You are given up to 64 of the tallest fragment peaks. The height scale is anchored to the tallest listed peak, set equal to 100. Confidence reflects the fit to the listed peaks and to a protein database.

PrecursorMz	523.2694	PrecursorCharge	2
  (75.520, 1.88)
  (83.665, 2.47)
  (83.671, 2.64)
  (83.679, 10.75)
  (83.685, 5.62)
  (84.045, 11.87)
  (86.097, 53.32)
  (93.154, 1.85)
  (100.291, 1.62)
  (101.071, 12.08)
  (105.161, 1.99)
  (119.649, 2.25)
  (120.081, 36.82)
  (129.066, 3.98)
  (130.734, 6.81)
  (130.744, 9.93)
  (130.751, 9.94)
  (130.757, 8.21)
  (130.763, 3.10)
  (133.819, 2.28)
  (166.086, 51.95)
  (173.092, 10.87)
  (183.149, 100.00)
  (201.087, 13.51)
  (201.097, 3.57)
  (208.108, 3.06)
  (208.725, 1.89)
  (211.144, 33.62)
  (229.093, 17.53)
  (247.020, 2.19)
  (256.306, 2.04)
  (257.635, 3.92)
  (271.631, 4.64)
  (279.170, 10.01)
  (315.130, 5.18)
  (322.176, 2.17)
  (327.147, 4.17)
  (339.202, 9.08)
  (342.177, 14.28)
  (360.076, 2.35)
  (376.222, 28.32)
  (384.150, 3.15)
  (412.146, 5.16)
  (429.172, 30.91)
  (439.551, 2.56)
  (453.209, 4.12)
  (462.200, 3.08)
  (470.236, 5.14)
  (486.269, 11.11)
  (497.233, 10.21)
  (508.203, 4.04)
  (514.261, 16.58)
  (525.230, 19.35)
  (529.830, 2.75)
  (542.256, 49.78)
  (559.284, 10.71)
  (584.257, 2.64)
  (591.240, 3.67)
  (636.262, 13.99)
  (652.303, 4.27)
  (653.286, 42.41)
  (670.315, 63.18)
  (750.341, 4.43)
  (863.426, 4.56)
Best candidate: AENNIQPIF
Estimated confidence: almost certain, 99%
Modifications: none; Elemental formula: C47H72N12O15; Theoretical neutral mass: 1044.5240 Da; Mass error: +0.2 ppm; Matched intensity: 80%; Cleavages seen: 7 of 8; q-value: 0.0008; Protein: Integrin beta-2 (ITGB2, P05107); Precursor neutral mass: 1044.524 Da; Order not shown by the fragments: A1-E2
Marked peaks:
* 183.149 = PI-28 internal
* 670.315 = b(6)
* 86.097 = imm(L/I)
* 166.086 = y(1)
* 542.256 = b(5)
* 653.286 = b(6)-17
* 120.081 = imm(F)
* 211.144 = PI internal
* 429.172 = b(4)
* 376.222 = y(3)
* 525.230 = b(5)-17
* 229.093 = NN internal
* 514.261 = parent-18(2+)
* 342.177 = NNI internal
* 201.087 = b(2)
* 101.071 = imm(Q)
* 84.045 = imm(E-18)
* 486.269 = y(4)-18
* 173.092 = a(2)
* 279.170 = y(2)
* 339.202 = IQP internal
* 315.130 = b(3)
* 412.146 = b(4)-17
* 470.236 = NNIQ internal
* 863.426 = b(8)-17
* 750.341 = b(7)-17
* 652.303 = b(6)-18
* 201.097 = NN-28 internal

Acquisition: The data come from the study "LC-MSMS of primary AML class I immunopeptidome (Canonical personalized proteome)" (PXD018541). Origin (species): Homo sapiens. Sample conditions: material: leukemic blasts; clinical group: acute myeloid leukemia; extract: MHC class I peptides. Keep in mind that nobody digested this sample with a protease before measuring it. Acquisition was done on Q Exactive HF.